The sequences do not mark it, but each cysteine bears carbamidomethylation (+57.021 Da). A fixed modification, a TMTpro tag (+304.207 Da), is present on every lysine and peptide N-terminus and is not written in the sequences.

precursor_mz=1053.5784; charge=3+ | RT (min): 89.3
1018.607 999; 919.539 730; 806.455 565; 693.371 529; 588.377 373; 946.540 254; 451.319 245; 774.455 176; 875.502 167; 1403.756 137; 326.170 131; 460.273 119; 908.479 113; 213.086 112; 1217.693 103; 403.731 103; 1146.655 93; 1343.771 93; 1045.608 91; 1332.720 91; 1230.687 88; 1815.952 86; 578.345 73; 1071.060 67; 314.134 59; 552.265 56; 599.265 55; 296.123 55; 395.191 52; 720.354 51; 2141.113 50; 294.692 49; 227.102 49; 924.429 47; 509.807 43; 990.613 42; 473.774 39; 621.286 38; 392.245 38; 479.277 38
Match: SSVDILVPDLPESVADATVATWHK
ID confidence: 99%
PTMs: only the fixed ones
Molecular formula: C130[13C]14H230N30[15N]4O44
Explained intensity: 93%
Cleavages seen: 19 of 23
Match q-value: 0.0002
Residues whose order the peaks leave open: P8-D9, P11-V14
Fragment assignments: int(PD) 213.086; int(PE) 227.102; y(2)++ 294.692; int(PES-H2O) 296.123; int(PES) 314.134; int(PDL) 326.170; b(1) 392.245; y(1) 451.319; y(5)++ 473.774; b(2) 479.277; int(PDLPE) 552.265; b(3) 578.345; y(2) 588.377; int(PESVAD) 599.265; b(4) 693.371; y(3) 774.455; b(5) 806.455; y(4) 875.502; y(14)++ 908.479; b(6) 919.539; y(5) 946.540; a(7) 990.613; b(7) 1018.607; y(6) 1045.608; y(17)++ 1071.060; y(7) 1146.655; y(8) 1217.693; b(9) 1230.687; y(9) 1332.720; b(10) 1343.771; y(10) 1403.756; y(14) 1815.952; y(17) 2141.113

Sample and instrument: The enzyme used for digestion was trypsin. The data come from Orbitrap Fusion Lumos.